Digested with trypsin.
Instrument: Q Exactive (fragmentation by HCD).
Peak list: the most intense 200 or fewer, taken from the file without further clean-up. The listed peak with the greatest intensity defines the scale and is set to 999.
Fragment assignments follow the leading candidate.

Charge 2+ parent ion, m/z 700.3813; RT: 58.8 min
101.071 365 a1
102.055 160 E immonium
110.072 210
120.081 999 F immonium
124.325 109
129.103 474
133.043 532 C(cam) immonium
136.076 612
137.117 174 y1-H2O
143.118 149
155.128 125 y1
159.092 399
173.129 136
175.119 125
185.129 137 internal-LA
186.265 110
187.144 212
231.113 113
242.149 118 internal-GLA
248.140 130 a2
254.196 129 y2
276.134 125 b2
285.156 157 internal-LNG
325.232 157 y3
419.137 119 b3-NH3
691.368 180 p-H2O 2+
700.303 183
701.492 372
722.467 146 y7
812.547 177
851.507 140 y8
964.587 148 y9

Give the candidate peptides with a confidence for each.
QFC[+57.0215]LELNGLAVK[+8.0142]
Confidence: 0.99
Alternatives: none

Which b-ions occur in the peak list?
b2.